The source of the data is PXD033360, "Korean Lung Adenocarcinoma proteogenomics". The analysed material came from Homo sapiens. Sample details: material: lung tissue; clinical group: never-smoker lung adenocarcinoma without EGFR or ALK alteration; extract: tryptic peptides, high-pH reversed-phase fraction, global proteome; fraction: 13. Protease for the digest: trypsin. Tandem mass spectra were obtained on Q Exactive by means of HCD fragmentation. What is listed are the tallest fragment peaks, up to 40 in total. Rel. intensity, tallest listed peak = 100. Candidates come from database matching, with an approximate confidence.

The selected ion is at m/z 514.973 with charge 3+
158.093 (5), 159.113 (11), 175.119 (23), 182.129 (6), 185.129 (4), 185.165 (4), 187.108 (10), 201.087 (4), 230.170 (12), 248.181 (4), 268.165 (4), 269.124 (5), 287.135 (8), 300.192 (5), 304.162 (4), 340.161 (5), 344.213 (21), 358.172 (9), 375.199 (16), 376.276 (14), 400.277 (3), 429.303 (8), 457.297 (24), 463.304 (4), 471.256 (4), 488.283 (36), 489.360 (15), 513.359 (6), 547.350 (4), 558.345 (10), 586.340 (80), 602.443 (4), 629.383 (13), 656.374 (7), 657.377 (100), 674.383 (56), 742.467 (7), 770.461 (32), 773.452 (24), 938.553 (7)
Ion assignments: 158.093 y1-NH3, 159.113 VS-CO internal, 175.119 y1, 185.129 AI internal, 187.108 VS internal, 201.087 EA internal, 230.170 whole tag, 287.135 y2-NH3, 300.192 IVS internal, 304.162 y2, 344.213 b1, 358.172 y3-NH3, 375.199 y3, 429.303 a2, 457.297 b2, 471.256 y4-NH3, 488.283 y4, 558.345 a3, 586.340 b3, 629.383 a4, 656.374 y6-H2O, 657.377 b4, 674.383 y6, 742.467 a5, 770.461 b5, 773.452 y7, 938.553 b7-H2O
Assignment: (+229.16)-NLEAIVSVIAER
Conf.: secure, 99%
Molecular formula: C65[13C]4H120N17[15N]O21 | Calculated mass: 1541.8980 Da | Share of listed intensity explained: 87% | Protein: Polyunsaturated fatty acid 5-lipoxygenase (ALOX5, P09917) | Position in protein: 641-652 | Species: Homo sapiens | Residues the ladder does not order: S7-V8